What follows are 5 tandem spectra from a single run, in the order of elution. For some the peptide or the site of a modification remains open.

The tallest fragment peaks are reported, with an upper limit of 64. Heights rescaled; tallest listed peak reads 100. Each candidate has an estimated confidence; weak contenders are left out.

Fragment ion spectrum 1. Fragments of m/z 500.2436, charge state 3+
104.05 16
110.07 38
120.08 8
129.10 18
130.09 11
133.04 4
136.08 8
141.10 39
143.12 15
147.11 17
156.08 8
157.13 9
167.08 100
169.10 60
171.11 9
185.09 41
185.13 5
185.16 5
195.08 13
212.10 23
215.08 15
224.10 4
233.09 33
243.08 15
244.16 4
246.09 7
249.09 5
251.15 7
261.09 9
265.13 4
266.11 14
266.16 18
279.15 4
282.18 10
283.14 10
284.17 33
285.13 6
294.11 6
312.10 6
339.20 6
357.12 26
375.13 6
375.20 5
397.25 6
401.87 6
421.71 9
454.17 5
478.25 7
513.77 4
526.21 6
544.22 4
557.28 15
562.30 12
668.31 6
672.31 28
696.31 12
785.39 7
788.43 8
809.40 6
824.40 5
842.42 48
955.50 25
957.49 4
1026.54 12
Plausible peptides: {"EMNPALGIDC(cam)LHK via the M+1 peak": 0.90}
Elemental formula: C63H104N18O20S2
Matched intensity: 69%
Protein match: T-complex protein 1 subunit epsilon (CCT5, P48643)
Residues: 484-496
Assignments:
104.05 16 imm. M
110.07 38 imm. H
120.08 8 none
129.10 18 y1-H2O
130.09 11 y1-NH3
133.04 4 imm. C(cam)
136.08 8 none
141.10 39 PA-CO internal
143.12 15 LG-CO internal
147.11 17 y1
156.08 8 none
157.13 9 AL-CO internal
167.08 100 none
169.10 60 PA internal
171.11 9 LG internal
185.09 41 none
185.13 5 AL internal
185.16 5 none
195.08 13 none
212.10 23 NP internal
215.08 15 none
224.10 4 none
233.09 33 a2
243.08 15 b2-H2O
244.16 4 none
246.09 7 MN internal
249.09 5 none
251.15 7 LH internal
261.09 9 b2
265.13 4 none
266.11 14 none
266.16 18 y2-H2O
279.15 4 y4++
282.18 10 PAL internal
283.14 10 NPA internal
284.17 33 y2
285.13 6 none
294.11 6 none
312.10 6 none
339.20 6 PALG internal
357.12 26 b3-H2O
375.13 6 b3
375.20 5 y10+++
397.25 6 y3
401.87 6 none
421.71 9 y7++
454.17 5 b4-H2O
478.25 7 y8++
513.77 4 y9++
526.21 6 DC(cam)LH internal
544.22 4 none
557.28 15 y4
562.30 12 y10++
668.31 6 none
672.31 28 y5
696.31 12 none
785.39 7 y6
788.43 8 none
809.40 6 none
824.40 5 y7-H2O
842.42 48 y7
955.50 25 y8
957.49 4 none
1026.54 12 y9

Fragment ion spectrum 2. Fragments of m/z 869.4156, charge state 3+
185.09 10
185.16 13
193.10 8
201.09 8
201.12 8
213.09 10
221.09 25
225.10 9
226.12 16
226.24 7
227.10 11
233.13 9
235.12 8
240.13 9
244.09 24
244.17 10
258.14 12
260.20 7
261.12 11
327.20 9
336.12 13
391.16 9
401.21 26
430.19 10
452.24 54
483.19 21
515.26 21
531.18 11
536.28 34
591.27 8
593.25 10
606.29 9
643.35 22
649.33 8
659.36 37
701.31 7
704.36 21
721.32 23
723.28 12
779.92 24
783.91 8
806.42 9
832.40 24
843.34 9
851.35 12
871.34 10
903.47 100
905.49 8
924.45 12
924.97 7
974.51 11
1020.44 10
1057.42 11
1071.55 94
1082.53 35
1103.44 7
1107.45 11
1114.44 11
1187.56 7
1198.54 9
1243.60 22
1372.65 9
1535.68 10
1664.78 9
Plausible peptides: {"YGFDQFALYKEGDPAPYKNPER via the M+1 peak": 0.90}
Elemental formula: C121H169N29O36
Matched intensity: 57%
Protein match: Platelet glycoprotein VI (GP6, Q9HCN6)
Residues: 138-159
Assignments:
185.09 10 DP-CO internal
185.16 13 none
193.10 8 a2
201.09 8 none
201.12 8 none
213.09 10 DP internal
221.09 25 b2
225.10 9 none
226.12 16 none
226.24 7 none
227.10 11 PE internal
233.13 9 PY-CO internal
235.12 8 none
240.13 9 KE-H2O internal
244.09 24 DQ internal
244.17 10 none
258.14 12 KE internal
260.20 7 none
261.12 11 PY internal
327.20 9 none
336.12 13 none
391.16 9 none
401.21 26 y3
430.19 10 KEGD internal
452.24 54 y7++
483.19 21 b4
515.26 21 y4
531.18 11 none
536.28 34 y9++
591.27 8 none
593.25 10 none
606.29 9 none
643.35 22 y5
649.33 8 none
659.36 37 none
701.31 7 none
704.36 21 none
721.32 23 none
723.28 12 none
779.92 24 none
783.91 8 none
806.42 9 y6
832.40 24 y14++
843.34 9 none
851.35 12 none
871.34 10 none
903.47 100 y7
905.49 8 none
924.45 12 y16++
924.97 7 none
974.51 11 y8
1020.44 10 none
1057.42 11 none
1071.55 94 y9
1082.53 35 none
1103.44 7 none
1107.45 11 none
1114.44 11 none
1187.56 7 none
1198.54 9 none
1243.60 22 y11
1372.65 9 y12
1535.68 10 none
1664.78 9 none

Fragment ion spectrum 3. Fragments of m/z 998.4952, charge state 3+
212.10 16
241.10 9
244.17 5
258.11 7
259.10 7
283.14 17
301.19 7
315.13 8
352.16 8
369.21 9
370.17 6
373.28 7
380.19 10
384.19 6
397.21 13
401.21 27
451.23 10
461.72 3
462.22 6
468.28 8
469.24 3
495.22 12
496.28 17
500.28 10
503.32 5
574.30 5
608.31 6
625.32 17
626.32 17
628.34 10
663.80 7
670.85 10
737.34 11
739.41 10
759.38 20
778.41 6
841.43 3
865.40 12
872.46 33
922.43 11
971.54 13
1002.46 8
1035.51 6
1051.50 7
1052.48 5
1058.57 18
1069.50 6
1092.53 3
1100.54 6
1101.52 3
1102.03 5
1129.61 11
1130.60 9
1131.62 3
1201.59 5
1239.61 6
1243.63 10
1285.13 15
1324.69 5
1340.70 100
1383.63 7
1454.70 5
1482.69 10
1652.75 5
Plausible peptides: {"VAPPNADLEQGFQEGVPNASVIMQVPER via the M+1 peak": 0.80, "VAPPNADLEQGFQ(deam)EGVPNASVIMQVPER": 0.10}
Deamidation and a 13C precursor both add about 1 Da.
Protein match: Mitochondrial fission factor (MFF, Q9GZY8)
Residues: 55-82
Assignments, taking the likeliest candidate:
212.10 16 PN internal
241.10 9 none
244.17 5 none
258.11 7 EQ internal
259.10 7 none
283.14 17 PNA internal
301.19 7 none
315.13 8 EQG internal
352.16 8 none
369.21 9 none
370.17 6 PNAS internal
373.28 7 none
380.19 10 y6++
384.19 6 y3-NH3
397.21 13 none
401.21 27 y3
451.23 10 none
461.72 3 none
462.22 6 none
468.28 8 none
469.24 3 PNASV internal
495.22 12 PPNAD internal
496.28 17 none
500.28 10 y4
503.32 5 none
574.30 5 none
608.31 6 none
625.32 17 none
626.32 17 none
628.34 10 y5
663.80 7 none
670.85 10 y12++
737.34 11 none
739.41 10 none
759.38 20 y6
778.41 6 b8
841.43 3 none
865.40 12 none
872.46 33 y7
922.43 11 none
971.54 13 y8
1002.46 8 none
1035.51 6 b10
1051.50 7 none
1052.48 5 none
1058.57 18 y9
1069.50 6 none
1092.53 3 b11
1100.54 6 none
1101.52 3 none
1102.03 5 none
1129.61 11 y10
1130.60 9 none
1131.62 3 none
1201.59 5 none
1239.61 6 b12
1243.63 10 y11
1285.13 15 none
1324.69 5 none
1340.70 100 y12
1383.63 7 none
1454.70 5 none
1482.69 10 none
1652.75 5 none

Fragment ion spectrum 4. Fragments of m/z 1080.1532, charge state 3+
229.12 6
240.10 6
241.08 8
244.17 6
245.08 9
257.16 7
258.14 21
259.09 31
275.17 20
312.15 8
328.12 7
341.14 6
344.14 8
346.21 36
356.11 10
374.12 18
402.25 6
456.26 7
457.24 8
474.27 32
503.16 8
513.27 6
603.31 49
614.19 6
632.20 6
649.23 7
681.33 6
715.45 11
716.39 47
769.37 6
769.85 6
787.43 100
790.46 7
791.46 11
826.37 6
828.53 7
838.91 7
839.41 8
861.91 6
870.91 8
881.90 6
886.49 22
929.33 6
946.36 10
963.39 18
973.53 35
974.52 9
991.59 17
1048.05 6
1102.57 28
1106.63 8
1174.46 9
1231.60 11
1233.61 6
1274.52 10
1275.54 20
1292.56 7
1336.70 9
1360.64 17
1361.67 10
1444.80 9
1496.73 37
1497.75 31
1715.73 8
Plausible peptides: {"GSNSGMDSNIDLTIVEDEEEESVALEQAQK via the M+1 peak": 0.85}
Elemental formula: C131H213N35O58S
Matched intensity: 68%
Protein match: Caveolae-associated protein 2 (CAVIN2, O95810)
Residues: 363-392
Assignments:
229.12 6 ID internal
240.10 6 none
241.08 8 EE-H2O internal
244.17 6 none
245.08 9 ED internal
257.16 7 y2-H2O
258.14 21 y2-NH3
259.09 31 EE internal
275.17 20 y2
312.15 8 none
328.12 7 none
341.14 6 none
344.14 8 VED internal
346.21 36 y3
356.11 10 EDE-H2O internal
374.12 18 EDE internal
402.25 6 none
456.26 7 y4-H2O
457.24 8 y4-NH3
474.27 32 y4
503.16 8 EDEE internal
513.27 6 none
603.31 49 y5
614.19 6 none
632.20 6 b7-NH3
649.23 7 b7
681.33 6 none
715.45 11 none
716.39 47 y6
769.37 6 none
769.85 6 none
787.43 100 y7
790.46 7 none
791.46 11 none
826.37 6 none
828.53 7 none
838.91 7 none
839.41 8 none
861.91 6 none
870.91 8 none
881.90 6 none
886.49 22 y8
929.33 6 none
946.36 10 b10-NH3
963.39 18 b10
973.53 35 y9
974.52 9 none
991.59 17 none
1048.05 6 none
1102.57 28 y10
1106.63 8 none
1174.46 9 b12-NH3
1231.60 11 y11
1233.61 6 none
1274.52 10 b13-H2O
1275.54 20 b13-NH3
1292.56 7 b13
1336.70 9 none
1360.64 17 y12
1361.67 10 none
1444.80 9 none
1496.73 37 none
1497.75 31 none
1715.73 8 y15-H2O

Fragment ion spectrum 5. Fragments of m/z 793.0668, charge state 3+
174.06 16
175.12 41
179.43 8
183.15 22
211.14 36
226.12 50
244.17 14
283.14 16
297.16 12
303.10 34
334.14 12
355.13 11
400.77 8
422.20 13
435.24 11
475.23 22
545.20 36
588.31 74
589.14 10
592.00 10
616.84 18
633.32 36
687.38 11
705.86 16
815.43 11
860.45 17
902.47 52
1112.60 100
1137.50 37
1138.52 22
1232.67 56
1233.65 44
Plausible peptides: {"DKEFIPQ(deam)AFGMPLSQVIANDR": 0.55, "DKEFIPQAFGMPLSQVIANDR via the M+1 peak": 0.35}
Deamidation and a 13C precursor both add about 1 Da.
Protein match: Rho GTPase-activating protein 6 (ARHGAP6, O43182)
Residues: 272-292
Assignments, taking the likeliest candidate:
174.06 16 none
175.12 41 y1
179.43 8 none
183.15 22 IP-CO internal
211.14 36 IP internal
226.12 50 b2-H2O
244.17 14 none
283.14 16 none
297.16 12 none
303.10 34 none
334.14 12 none
355.13 11 none
400.77 8 none
422.20 13 none
435.24 11 none
475.23 22 y4
545.20 36 none
588.31 74 y5
589.14 10 none
592.00 10 none
616.84 18 none
633.32 36 b5
687.38 11 y6
705.86 16 none
815.43 11 y7
860.45 17 none
902.47 52 y8
1112.60 100 y10
1137.50 37 none
1138.52 22 none
1232.67 56 none
1233.65 44 none

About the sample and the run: Derived from Homo sapiens. Recorded for this sample: clinical group: rheumatoid arthritis; material: CD56+ NK cells; method: LC-MS/MS Q Exactive. The protease used was trypsin. Which fragmentation method? HCD.